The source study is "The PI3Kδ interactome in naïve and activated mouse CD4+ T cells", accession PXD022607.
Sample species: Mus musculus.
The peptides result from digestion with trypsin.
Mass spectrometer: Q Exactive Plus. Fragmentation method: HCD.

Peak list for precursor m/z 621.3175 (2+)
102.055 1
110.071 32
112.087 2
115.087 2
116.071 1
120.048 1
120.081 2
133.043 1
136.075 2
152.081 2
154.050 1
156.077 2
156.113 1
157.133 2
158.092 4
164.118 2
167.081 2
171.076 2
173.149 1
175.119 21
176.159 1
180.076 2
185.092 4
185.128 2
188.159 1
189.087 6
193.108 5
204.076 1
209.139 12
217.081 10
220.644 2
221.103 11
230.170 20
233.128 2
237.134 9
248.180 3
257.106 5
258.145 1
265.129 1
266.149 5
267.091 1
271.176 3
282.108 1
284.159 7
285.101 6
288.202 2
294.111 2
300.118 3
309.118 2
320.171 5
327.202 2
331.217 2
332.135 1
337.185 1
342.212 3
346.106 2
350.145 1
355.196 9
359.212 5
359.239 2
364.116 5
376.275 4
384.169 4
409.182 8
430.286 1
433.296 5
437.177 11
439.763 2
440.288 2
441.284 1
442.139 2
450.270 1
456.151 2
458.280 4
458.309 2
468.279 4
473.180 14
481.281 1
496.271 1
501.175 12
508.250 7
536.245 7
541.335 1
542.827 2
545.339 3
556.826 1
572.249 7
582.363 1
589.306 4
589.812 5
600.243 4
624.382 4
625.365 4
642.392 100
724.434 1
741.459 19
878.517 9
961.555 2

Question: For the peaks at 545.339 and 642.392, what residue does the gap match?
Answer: The gap amounts to 97.053; the matching residue is proline (P) at residue mass 97.053.

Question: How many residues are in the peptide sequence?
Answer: 11 residues.

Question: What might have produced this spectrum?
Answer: SEM[+15.9949]HVPSVALR
Assignment confidence: 0.99
Runners-up: none

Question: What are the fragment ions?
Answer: 102.055 imm. E, 110.071 imm. H, 112.087 imm. R-NH3, 157.133 int. AL-CO, 158.092 y1-NH3, 167.081 int. PS-H2O, 175.119 y1, 185.092 int. PS, 185.128 int. AL, 189.087 a2, 209.139 int. HV-CO, 217.081 b2, 237.134 int. HV, 257.106 int. M[+15.9949]H-CO, 258.145 int. SVA, 266.149 int. VPS-H2O, 271.176 y2-NH3, 284.159 int. VPS, 285.101 int. M[+15.9949]H, 288.202 y2, 300.118 b3-CH4SO, 342.212 y3-NH3, 346.106 b3-H2O, 355.196 int. PSVA, 359.239 y3, 364.116 b3, 384.169 int. M[+15.9949]HV, 437.177 b4-CH4SO, 439.763 y8²⁺, 441.284 y4-NH3, 458.309 y4, 468.279 int. PSVAL, 473.180 a4, 501.175 b4, 536.245 b5-CH4SO, 545.339 y5, 572.249 a5, 600.243 b5, 624.382 y6-H2O, 625.365 y6-NH3, 642.392 y6, 724.434 y7-NH3, 741.459 y7, 878.517 y8, 961.555 y9-CH4SO

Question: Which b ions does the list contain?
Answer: b2, b3, b4 and b5.

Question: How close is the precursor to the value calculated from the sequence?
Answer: Using the theoretical m/z of 621.3190, one obtains an error of -2.4 ppm.

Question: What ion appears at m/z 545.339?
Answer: Ion: y5. m/z: 545.339. Corresponds to the last 5 residues (SVALR), charge 1+.